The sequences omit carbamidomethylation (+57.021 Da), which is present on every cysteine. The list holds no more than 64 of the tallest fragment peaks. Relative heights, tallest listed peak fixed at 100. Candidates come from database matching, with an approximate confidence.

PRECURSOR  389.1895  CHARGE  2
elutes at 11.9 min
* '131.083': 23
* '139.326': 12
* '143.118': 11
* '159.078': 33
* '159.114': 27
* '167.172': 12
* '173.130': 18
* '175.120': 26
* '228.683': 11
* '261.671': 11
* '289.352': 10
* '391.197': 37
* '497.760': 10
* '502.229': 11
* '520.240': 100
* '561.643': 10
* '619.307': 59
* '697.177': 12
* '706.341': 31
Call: ASVESER, 99%
Theoretical neutral mass: 776.3664 Da
Error: -2.6 ppm
Share of listed intensity explained: 69%
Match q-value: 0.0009
Observed mass: 776.364 Da
Peak annotations:
131.08,a2+
159.08,b2+
175.12,y1+
391.20,y3+
502.23,y4-H2O+
520.24,y4+
619.31,y5+
706.34,y6+

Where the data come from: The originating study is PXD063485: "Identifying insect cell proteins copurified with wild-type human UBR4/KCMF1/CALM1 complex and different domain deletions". Sample origin: Trichoplusia ni. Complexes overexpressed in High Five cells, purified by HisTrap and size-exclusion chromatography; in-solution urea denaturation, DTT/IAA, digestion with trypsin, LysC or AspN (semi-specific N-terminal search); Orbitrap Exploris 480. The sample: strain: High Five cells; material: purified recombinant human UBR4/KCMF1/CALM1 complex with copurified insect proteins; extract: HisTrap affinity and size-exclusion purification. For digestion, trypsin was used. For these measurements the instrument was Orbitrap Exploris 480 and fragmentation was done by HCD.